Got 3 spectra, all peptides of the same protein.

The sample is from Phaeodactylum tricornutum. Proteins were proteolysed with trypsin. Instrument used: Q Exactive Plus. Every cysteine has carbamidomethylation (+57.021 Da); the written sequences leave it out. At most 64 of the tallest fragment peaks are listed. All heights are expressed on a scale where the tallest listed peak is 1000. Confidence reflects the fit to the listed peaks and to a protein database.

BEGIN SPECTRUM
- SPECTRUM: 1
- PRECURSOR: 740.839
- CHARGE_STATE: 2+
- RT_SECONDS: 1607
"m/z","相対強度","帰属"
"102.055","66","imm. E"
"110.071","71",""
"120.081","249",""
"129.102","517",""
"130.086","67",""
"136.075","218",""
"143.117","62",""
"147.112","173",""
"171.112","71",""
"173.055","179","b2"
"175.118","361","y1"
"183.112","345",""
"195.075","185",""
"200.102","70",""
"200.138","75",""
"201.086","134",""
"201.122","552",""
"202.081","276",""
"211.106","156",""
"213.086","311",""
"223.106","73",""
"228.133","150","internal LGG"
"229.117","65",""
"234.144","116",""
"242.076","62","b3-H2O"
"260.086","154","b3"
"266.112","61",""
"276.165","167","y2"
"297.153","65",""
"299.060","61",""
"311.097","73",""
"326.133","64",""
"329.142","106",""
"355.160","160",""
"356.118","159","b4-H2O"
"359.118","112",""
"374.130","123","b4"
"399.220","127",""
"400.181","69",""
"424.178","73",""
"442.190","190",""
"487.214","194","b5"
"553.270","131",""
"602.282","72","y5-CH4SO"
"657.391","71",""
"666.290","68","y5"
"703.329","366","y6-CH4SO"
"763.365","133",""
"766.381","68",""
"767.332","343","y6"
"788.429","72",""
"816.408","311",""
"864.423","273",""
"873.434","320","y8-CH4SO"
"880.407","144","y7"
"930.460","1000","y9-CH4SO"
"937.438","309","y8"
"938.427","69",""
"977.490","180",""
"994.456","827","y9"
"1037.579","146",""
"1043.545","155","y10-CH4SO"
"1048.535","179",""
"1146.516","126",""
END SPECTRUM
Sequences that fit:
#1 GDSNLGGITNM[+15.9949]ETR | 99%

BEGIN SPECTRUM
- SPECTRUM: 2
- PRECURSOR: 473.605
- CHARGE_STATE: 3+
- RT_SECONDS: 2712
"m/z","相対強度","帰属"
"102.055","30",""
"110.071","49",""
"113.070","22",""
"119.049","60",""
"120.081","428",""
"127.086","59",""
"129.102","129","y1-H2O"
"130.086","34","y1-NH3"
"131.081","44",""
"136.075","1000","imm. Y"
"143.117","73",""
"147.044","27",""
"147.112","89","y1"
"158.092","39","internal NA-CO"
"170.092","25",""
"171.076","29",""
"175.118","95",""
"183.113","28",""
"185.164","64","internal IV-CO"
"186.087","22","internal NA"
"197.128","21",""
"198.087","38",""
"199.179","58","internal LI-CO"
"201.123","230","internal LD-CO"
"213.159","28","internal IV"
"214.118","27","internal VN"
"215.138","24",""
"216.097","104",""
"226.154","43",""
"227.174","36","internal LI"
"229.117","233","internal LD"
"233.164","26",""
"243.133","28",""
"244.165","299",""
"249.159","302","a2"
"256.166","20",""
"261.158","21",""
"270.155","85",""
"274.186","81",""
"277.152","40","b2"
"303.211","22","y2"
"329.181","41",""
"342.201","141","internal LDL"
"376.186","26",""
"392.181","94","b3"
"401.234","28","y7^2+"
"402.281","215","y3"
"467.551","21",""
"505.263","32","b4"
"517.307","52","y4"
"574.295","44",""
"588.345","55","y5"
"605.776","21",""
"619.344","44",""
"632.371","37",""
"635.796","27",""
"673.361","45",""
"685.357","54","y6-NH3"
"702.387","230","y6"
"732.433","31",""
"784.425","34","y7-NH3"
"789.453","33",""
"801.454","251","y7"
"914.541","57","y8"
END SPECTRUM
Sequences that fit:
#1 YLDLIVNADVRK | 99%

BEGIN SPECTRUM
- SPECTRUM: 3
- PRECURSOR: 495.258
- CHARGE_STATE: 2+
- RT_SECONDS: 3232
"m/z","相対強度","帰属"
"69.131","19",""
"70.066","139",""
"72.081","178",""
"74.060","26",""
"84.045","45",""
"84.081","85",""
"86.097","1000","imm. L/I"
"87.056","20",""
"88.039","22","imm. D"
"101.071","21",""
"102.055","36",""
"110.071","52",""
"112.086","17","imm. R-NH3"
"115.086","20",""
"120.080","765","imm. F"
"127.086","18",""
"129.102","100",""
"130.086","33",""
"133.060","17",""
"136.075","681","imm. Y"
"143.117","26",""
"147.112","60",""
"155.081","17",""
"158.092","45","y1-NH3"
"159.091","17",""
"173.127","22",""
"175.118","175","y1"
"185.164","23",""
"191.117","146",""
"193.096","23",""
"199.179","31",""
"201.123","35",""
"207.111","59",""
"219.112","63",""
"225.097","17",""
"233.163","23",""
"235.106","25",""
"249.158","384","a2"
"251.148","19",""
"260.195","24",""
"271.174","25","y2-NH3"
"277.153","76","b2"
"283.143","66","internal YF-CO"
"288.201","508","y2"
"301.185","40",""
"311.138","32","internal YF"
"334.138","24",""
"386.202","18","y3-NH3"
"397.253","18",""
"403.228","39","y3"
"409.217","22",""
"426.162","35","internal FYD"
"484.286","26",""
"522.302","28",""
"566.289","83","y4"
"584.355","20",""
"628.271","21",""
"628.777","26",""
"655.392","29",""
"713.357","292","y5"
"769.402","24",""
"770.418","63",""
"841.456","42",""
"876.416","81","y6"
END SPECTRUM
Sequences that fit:
#1 LYFYDLR | 99%

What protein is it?
Lysine--tRNA ligase (PHATRDRAFT_42289, B7GAE4).

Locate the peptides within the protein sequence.
LYFYDLR (74-80), GDSNLGGITNMETR (151-164), YLDLIVNADVRK (169-180).

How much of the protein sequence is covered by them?
Coverage 6% (33/537 residues).